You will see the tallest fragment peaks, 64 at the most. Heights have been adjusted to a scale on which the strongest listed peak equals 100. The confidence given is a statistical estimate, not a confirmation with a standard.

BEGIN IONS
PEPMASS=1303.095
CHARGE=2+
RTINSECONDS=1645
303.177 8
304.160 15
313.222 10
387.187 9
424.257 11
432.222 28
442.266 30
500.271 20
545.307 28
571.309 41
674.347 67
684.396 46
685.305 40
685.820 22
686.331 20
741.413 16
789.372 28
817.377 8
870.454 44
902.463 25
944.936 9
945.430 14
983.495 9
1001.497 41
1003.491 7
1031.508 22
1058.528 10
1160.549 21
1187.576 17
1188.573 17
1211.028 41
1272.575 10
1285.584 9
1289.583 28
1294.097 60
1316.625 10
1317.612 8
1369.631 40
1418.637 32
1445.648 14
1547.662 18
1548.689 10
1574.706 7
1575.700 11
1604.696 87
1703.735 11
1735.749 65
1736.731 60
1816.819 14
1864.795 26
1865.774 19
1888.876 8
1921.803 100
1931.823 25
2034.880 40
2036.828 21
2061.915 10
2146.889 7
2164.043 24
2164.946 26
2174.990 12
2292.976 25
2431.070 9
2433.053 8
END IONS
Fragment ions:
304.160,y2
313.222,b3
387.187,int. KEE
424.257,b4-H2O
432.222,y3
442.266,b4
500.271,int. IKEE
545.307,y4
571.309,b5
674.347,y5
684.396,b6
741.413,b7
789.372,y6
870.454,b8
902.463,y7
983.495,b9-H2O
1001.497,b9
1031.508,y8
1058.528,b10
1160.549,y9
1187.576,b11
1188.573,b11 M+1
1211.028,y20 2+
1272.575,y10-NH3
1289.583,y10
1294.097,precursor-H2O 2+
1316.625,b12
1418.637,y11
1445.648,b13
1547.662,y12
1574.706,b14
1575.700,b14 M+1
1604.696,y13
1703.735,b15
1735.749,y14
1816.819,b16
1864.795,y15
1921.803,y16
1931.823,b17
2034.880,y17
2146.889,y18-NH3
2292.976,y19
2431.070,b21
Possible identities: {"AIKEELGEMGEEEEELDELQER": "99%"}
Calculated monoisotopic mass: 2604.1749 Da; Bonds covered: 20 of 21; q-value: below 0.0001

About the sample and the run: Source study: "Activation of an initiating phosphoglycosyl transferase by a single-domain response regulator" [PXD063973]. The sample derives from Myxococcus xanthus DK 1622. The sample: strain: DK1622 background; material: cells. Protein cleavage by trypsin. For these measurements the instrument was Orbitrap Exploris 480 and fragmentation was done by HCD.